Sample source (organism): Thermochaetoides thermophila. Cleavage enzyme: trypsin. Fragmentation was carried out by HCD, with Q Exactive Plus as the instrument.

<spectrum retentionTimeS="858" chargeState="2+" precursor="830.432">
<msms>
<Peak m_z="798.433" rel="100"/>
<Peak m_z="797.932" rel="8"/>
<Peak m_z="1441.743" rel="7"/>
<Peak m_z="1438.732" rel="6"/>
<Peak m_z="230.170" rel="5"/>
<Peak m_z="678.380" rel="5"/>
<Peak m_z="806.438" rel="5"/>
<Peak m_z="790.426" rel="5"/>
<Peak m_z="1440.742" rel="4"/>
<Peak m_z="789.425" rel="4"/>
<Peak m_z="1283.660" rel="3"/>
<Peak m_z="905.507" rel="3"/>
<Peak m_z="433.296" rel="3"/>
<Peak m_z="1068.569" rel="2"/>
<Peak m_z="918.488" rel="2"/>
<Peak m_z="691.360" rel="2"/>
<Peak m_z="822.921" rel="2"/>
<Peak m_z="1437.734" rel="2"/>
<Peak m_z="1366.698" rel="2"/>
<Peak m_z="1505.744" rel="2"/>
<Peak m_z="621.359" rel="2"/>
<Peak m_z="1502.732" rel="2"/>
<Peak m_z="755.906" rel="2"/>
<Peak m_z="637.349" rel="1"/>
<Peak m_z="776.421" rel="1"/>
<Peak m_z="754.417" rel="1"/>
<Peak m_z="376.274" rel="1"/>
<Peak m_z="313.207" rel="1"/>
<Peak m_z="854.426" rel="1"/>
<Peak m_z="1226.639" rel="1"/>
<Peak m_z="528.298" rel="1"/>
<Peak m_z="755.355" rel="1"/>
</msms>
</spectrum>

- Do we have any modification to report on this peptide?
  Yes, list a TMT 6/10/11-plex tag on the N-terminus, oxidation on M1 and a TMT 6/10/11-plex tag on K12.

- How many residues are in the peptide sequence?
  Number of residues: 12.

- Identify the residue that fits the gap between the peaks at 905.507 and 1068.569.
  Gap 163.062: tyrosine (Y), residue mass 163.063.

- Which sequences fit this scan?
  (tmt)-M(ox)GGTYVQGGMGK(tmt)
Probability correct: 99%

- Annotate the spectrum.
  376.274 -> y1 +K(tmt); 433.296 -> y2 +G; 621.359 -> y4 +GM; 678.380 -> y5 +G; 806.438 -> y6 +Q; 905.507 -> y7 +V; 1068.569 -> y8 +Y; 1226.639 -> y10 +GT; 1283.660 -> y11 +G; 755.355 -> b5; 854.426 -> b6 +V; 528.298 -> b4-CH4SO; 691.360 -> b5-CH4SO; 790.426 -> b6-CH4SO; 918.488 -> b7-CH4SO; 798.433 -> precursor-CH4SO(2+); 230.170 -> whole tag